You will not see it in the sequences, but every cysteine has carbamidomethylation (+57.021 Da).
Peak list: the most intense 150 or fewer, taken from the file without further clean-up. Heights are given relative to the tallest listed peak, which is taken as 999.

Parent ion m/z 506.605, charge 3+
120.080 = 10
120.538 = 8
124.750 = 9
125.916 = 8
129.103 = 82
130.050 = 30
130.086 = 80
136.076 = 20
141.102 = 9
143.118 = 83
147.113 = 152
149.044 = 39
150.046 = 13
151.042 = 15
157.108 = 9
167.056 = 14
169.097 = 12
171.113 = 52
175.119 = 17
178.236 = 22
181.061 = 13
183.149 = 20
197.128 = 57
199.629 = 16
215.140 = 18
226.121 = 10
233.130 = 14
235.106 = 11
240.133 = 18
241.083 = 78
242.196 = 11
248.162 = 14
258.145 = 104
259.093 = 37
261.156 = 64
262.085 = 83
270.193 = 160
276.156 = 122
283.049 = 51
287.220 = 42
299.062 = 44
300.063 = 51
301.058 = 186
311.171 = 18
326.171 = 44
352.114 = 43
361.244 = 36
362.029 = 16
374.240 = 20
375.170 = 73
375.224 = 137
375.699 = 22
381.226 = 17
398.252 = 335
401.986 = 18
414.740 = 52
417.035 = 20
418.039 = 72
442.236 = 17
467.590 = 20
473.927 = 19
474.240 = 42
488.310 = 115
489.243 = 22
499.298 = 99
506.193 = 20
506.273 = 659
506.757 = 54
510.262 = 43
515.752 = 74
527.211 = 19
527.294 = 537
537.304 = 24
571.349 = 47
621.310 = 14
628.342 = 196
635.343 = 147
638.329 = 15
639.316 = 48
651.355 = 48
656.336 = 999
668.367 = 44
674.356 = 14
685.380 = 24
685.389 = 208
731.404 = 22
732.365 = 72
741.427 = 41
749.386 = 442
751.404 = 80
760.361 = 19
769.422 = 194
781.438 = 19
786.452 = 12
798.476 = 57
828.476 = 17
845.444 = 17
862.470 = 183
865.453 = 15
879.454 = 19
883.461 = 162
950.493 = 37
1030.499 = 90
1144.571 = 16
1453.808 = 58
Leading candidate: RLQEELNM[+15.9949]LVEK - 99%
Modified residues: oxidation on M8 | Formula: C64H112N18O22S | Calculated mass: 1516.7919 Da | Explained intensity: 68% | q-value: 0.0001 | Observed mass: 1516.793 Da | Residues the ladder does not order: R1-L2
Labelled peaks: b5 656.336 | b4 527.294 | y6 749.386 | b3 398.252 | y6-CH4SO 685.389 | a5 628.342 | b6 769.422 | y7 862.470 | b7 883.461 | b2 270.193 | y1 147.113 | y5 635.343 | y3 375.224 | y2 276.156 | y4 488.310 | y2-H2O 258.145 | a4 499.298 | b8 1030.499 | int NM[+15.9949] 262.085 | y1-H2O 129.103 | b6-H2O 751.404 | y1-NH3 130.086 | int EE-H2O 241.083 | b8^2 515.752 | int LNM[+15.9949] 375.170 | y6-NH3 732.365 | y7-CH4SO 798.476 | b5-NH3 639.316 | y5-CH4SO 571.349 | b4-NH3 510.262 | int NM[+15.9949]LV 474.240 | a6 741.427 | int EE 259.093 | b3-NH3 381.226 | b7^2 442.236 | y7-NH3 845.444 | b3^2 199.629 | b7-H2O 865.453 | b5-H2O 638.329 | a2 242.196

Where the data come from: Organisms in this study: Spodoptera frugiperda and Trichoplusia ni. Sample conditions: strain: High Five; material: cells; extract: tryptic peptides, high pH reversed-phase prefractionated; method: MaxQuant Andromeda peak list, HCD FTMS. Enzymatic digestion was performed using trypsin. Fragments with a clear isotope pattern were recalculated as singly charged ions.